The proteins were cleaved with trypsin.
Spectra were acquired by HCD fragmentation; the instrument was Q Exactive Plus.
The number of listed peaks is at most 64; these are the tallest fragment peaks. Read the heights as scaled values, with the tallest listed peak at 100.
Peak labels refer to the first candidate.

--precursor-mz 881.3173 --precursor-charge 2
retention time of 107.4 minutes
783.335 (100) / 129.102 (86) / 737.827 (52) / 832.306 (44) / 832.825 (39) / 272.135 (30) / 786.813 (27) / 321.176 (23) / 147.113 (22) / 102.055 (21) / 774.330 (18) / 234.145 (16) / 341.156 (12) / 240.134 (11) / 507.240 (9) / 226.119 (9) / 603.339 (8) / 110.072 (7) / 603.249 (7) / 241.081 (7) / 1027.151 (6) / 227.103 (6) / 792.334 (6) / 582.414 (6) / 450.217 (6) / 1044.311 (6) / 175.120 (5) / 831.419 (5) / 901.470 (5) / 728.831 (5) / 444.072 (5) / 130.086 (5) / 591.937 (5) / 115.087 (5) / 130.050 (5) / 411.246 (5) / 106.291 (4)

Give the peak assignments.
102.055 immonium E; 129.102 y1-H2O; 130.086 y1-NH3; 147.113 y1; 234.145 y2; 272.135 b2; 321.176 y3; 341.156 b3-H3PO4; 450.217 y4; 507.240 y5; 603.249 b5-H3PO4; 1044.311 b8-H3PO4

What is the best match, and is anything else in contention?
RDS[Phospho]FDNC[Carbamidomethyl]S[Phospho]LGESSK (99%)

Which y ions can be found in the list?
y1, y2, y3, y4 and y5.